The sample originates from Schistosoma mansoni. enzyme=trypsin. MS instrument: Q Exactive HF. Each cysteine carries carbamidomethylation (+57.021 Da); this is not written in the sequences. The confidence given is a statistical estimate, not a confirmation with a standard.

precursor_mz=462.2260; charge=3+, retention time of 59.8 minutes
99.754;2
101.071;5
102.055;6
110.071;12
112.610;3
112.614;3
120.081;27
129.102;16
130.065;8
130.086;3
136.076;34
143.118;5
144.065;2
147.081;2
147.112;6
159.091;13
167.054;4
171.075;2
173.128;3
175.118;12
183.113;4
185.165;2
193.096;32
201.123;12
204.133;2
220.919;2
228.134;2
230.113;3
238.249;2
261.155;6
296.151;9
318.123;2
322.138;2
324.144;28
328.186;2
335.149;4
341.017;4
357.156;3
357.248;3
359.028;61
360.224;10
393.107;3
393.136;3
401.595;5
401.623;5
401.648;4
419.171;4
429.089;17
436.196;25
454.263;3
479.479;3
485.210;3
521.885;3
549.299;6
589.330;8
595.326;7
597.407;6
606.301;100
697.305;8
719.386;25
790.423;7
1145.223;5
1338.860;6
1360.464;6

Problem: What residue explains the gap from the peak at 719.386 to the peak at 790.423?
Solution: A gap of 71.037 fits alanine (A), residue mass 71.037.

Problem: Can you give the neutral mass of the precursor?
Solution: From (m/z − 1.00728) × 3 we get 1383.656 Da.

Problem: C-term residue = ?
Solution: R, arginine.

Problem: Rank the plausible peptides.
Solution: GYTSWAIGLTCR
Reliability: secure

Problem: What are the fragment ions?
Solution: immonium Y = 136.08 | immonium W = 159.09 | y1+ = 175.12 | a2+ = 193.10 | y2-NH3+ = 318.12 | b3+ = 322.14 | y2+ = 335.15 | y3-NH3+ = 419.17 | y3+ = 436.20 | y5+ = 606.30 | y6+ = 719.39 | y7+ = 790.42
Further peaks fit a co-eluting peptide: HWPFEVTQVGGK [z=3] - y1+ = 147.11 | y2+ = 204.13 | y3+ = 261.16 | b2+ = 324.14 | y4+ = 360.22 | y6+ = 589.33 | b5+ = 697.31